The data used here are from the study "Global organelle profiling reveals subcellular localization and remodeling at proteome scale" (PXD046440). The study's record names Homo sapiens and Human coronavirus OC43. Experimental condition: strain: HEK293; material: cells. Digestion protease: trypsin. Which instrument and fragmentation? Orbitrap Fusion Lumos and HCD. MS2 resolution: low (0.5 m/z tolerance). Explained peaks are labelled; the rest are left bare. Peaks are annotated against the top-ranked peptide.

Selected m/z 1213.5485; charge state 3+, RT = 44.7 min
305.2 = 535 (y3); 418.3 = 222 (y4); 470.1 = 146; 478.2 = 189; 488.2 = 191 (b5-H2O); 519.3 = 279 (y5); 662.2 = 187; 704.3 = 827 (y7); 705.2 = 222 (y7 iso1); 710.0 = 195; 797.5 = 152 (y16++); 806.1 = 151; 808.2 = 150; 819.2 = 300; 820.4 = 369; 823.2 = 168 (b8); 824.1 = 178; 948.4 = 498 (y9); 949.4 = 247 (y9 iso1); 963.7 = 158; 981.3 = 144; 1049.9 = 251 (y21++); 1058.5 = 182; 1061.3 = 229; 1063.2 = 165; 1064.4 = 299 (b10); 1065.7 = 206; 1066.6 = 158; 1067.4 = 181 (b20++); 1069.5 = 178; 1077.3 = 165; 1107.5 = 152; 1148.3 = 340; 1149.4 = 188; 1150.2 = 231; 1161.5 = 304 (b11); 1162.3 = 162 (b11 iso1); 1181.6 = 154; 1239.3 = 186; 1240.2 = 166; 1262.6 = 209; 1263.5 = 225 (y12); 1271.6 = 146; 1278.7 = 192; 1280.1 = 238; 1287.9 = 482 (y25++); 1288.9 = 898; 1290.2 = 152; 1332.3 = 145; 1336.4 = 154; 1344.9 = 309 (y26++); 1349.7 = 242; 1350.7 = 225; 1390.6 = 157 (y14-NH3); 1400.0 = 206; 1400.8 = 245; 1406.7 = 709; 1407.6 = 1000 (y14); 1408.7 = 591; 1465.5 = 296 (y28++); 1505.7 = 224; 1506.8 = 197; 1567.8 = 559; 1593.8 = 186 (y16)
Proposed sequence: SDSSEGFLQLPHQDSQDSSSVGSN[+0.9840]SLEDGQTLGTK [tentative, 45%]; alternatively SDSSEGFLQLPHQDSQDSSSVGSNSLEDGQ[+0.9840]TLGTK [speculative, 20%]; alternatively SDSSEGFLQLPHQDSQ[+0.9840]DSSSVGSNSLEDGQTLGTK [speculative, 10%]; alternatively SDSSEGFLQLPHQDSQDSSSVGSNSLEDGQTLGTK via the M+1 peak [speculative, 10%]
Protein: Girdin (CCDC88A, Q3V6T2) | Residues: 1425-1459 | Organism: Homo sapiens